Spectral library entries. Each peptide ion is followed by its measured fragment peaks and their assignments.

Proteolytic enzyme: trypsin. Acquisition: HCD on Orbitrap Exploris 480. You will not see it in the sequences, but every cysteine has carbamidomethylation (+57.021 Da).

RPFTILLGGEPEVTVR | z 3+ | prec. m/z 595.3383
[120.081, 0.185] = imm F
[129.102, 0.122]
[130.051, 0.057]
[136.076, 0.320]
[147.113, 0.122]
[159.077, 0.067] = int. GE-CO
[173.129, 0.108] = int. VT-CO
[175.119, 0.220] = y1
[177.102, 0.199]
[183.149, 0.247]
[185.165, 0.058]
[187.072, 0.071] = int. GE
[187.145, 0.092] = int. TI-CO
[199.108, 0.085] = int. EP-CO
[199.180, 0.237] = int. IL-CO
[201.123, 0.185] = int. VT
[205.097, 0.106]
[211.143, 0.147]
[215.140, 0.076] = int. TI
[227.103, 0.178] = int. EP
[227.175, 0.213] = int. IL
[228.097, 0.123]
[228.135, 0.069] = int. LGG
[228.980, 0.143]
[244.093, 0.085] = int. GGE
[302.118, 0.057]
[310.213, 0.067]
[350.702, 0.507] = y6^2+
[364.727, 0.067] = b6^2+
[374.686, 0.060]
[375.237, 0.094] = y3
[474.305, 0.258] = y4
[502.277, 0.060] = b4
[565.766, 0.067]
[566.266, 0.090]
[587.369, 0.061] = a5
[603.347, 0.166] = y5
[615.363, 0.418] = b5
[700.398, 1.000] = y6
[728.445, 0.659] = b6
[748.364, 0.186]
[749.364, 0.229]
[772.378, 0.109]
[798.501, 0.094]
[813.546, 0.127]
[818.856, 0.065]
[829.443, 0.063] = y7
[830.439, 0.142]
[831.442, 0.276]
[841.532, 0.145] = b7
[850.415, 0.117]
[875.404, 0.062]
[886.464, 0.147] = y8
[898.548, 0.080] = b8
[925.452, 0.084]
[943.485, 0.466] = y9
[955.584, 0.183]
[962.515, 0.068]
[963.491, 0.219]
[1056.603, 0.215]
[1084.617, 0.182] = b10
[1130.531, 0.060]
[1131.536, 0.062]
[1132.537, 0.065]
Match probability: 99%

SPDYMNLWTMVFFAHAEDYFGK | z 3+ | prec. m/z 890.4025
[120.081, 1.000] = imm F
[129.102, 0.668] = y1-H2O
[130.065, 0.144]
[130.086, 0.183] = y1-NH3
[136.076, 0.620] = imm Y
[143.118, 0.107]
[147.113, 0.293] = y1
[157.097, 0.318] = a2
[157.134, 0.137]
[159.092, 0.349] = imm W
[171.113, 0.107]
[173.129, 0.148]
[175.119, 0.214]
[185.092, 0.239] = b2
[185.128, 0.126]
[185.165, 0.168]
[199.181, 0.117]
[200.140, 0.173] = int. NL-CO
[201.123, 0.264]
[204.135, 0.251] = y2
[213.087, 0.352] = int. PD
[213.160, 0.121]
[215.140, 0.149]
[228.134, 0.159] = int. NL
[228.964, 0.189]
[228.997, 0.197]
[229.119, 0.179]
[242.151, 0.210]
[243.135, 0.118]
[246.089, 0.120] = int. MN
[249.160, 0.160]
[260.197, 0.106]
[279.098, 0.119] = int. DY
[300.119, 0.546] = b3
[351.203, 0.123] = y3
[435.185, 0.221] = a4
[463.183, 0.112] = b4
[503.284, 0.109]
[514.265, 0.141] = y4
[518.231, 0.109]
[791.383, 0.148]
[829.377, 0.185] = y7
[862.456, 0.238]
[907.488, 0.210]
[924.926, 0.112] = y15^2+
[966.439, 0.260] = y8
[1015.537, 0.149]
[1019.536, 0.146]
[1020.534, 0.163]
[1037.477, 0.246] = y9
[1069.665, 0.134]
[1070.690, 0.117]
[1089.073, 0.124]
[1089.548, 0.234]
[1123.682, 0.211]
[1130.576, 0.175]
[1142.607, 0.149]
[1184.520, 0.225] = y10
[1185.560, 0.130] = y19^2+
[1331.606, 0.369] = y11
[1332.629, 0.236]
[1430.698, 0.196] = y12
[1562.779, 0.115]
[1662.774, 0.184] = y14
Match probability: 99%

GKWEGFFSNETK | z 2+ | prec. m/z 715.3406
[120.081, 0.083] = imm F
[129.102, 1.000] = y1-H2O
[130.065, 0.045]
[130.086, 0.065] = y1-NH3
[132.081, 0.037]
[136.076, 0.022]
[138.287, 0.019]
[139.087, 0.033]
[141.102, 0.049]
[147.113, 0.099] = y1
[151.086, 0.020]
[159.092, 0.230] = imm W
[168.114, 0.022] = b2-H2O
[169.097, 0.086] = b2-NH3
[170.060, 0.058]
[175.119, 0.042]
[186.124, 0.468] = b2
[216.101, 0.032]
[225.134, 0.112]
[230.150, 0.029] = y2-H2O
[244.092, 0.023] = int. NE
[248.160, 0.155] = y2
[288.134, 0.028] = int. WE-CO
[297.155, 0.036]
[299.102, 0.040]
[301.129, 0.067]
[315.164, 0.024]
[316.128, 0.078] = int. WE
[331.123, 0.022] = int. SNE
[343.177, 0.020]
[344.208, 0.045] = a3
[354.192, 0.059] = b3-H2O
[359.193, 0.043] = y3-H2O
[372.203, 0.171] = b3
[373.150, 0.030] = int. WEG
[377.204, 0.033] = y3
[472.222, 0.019]
[473.249, 0.030] = a4
[474.216, 0.019] = y4-NH3
[478.193, 0.021] = int. FSNE
[483.234, 0.028] = b4-H2O
[491.246, 0.076] = y4
[501.245, 0.087] = b4
[553.289, 0.044]
[558.266, 0.022] = b5
[561.246, 0.024] = y5-NH3
[578.277, 0.170] = y5
[614.272, 0.035] = y10-NH3^2+
[682.283, 0.030]
[686.828, 0.034] = y11^2+
[705.335, 0.031] = b6
[725.345, 0.175] = y6
[872.412, 0.100] = y7
[911.419, 0.033] = y8-H2O
[912.410, 0.031] = y8-NH3
[929.435, 0.498] = y8
[981.512, 0.023]
[1040.468, 0.095] = y9-H2O
[1058.479, 0.367] = y9
[1128.580, 0.041]
[1182.517, 0.030] = b10
[1226.546, 0.029] = y10-H2O
[1227.535, 0.050] = y10-NH3
[1244.558, 0.408] = y10
Match probability: 99%

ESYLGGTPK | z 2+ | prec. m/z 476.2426
[120.081, 0.051]
[126.055, 0.071]
[129.102, 0.385] = y1-H2O
[130.086, 0.124] = y1-NH3
[136.076, 1.000] = imm Y
[143.118, 0.056]
[147.113, 0.403] = y1
[155.118, 0.023]
[157.133, 0.033]
[159.076, 0.028] = int. GT
[169.097, 0.028]
[171.077, 0.100]
[173.128, 0.062]
[175.119, 0.026]
[183.113, 0.131]
[187.107, 0.062]
[189.087, 0.113] = a2
[199.072, 0.133] = b2-H2O
[201.123, 0.211]
[215.102, 0.076]
[217.081, 0.100] = b2
[223.107, 0.048]
[226.155, 0.081] = y2-H2O
[228.980, 0.049]
[240.134, 0.089]
[244.165, 0.576] = y2
[246.180, 0.036]
[249.159, 0.137] = int. YL-CO
[258.145, 0.304]
[262.139, 0.036]
[275.206, 0.026]
[276.155, 0.345]
[277.154, 0.031] = int. YL
[284.161, 0.035]
[286.139, 0.030]
[292.093, 0.045]
[312.155, 0.170]
[316.128, 0.034]
[330.166, 0.036]
[334.138, 0.026]
[344.123, 0.025]
[345.170, 0.053]
[355.160, 0.024]
[362.135, 0.077] = b3-H2O
[363.187, 0.497]
[373.173, 0.071]
[384.222, 0.038] = y4-H2O
[402.232, 0.028] = y4
[415.228, 0.034]
[439.180, 0.028]
[440.251, 0.029]
[441.245, 0.222] = y5-H2O
[458.261, 0.342]
[459.256, 0.684] = y5
[553.224, 0.036]
[554.328, 0.046] = y6-H2O
[572.340, 0.281] = y6
[674.382, 0.025]
[710.367, 0.031]
[717.392, 0.032] = y7-H2O
[723.438, 0.036]
[735.406, 0.104] = y7
[822.433, 0.041] = y8
[852.372, 0.037]
Match probability: 99%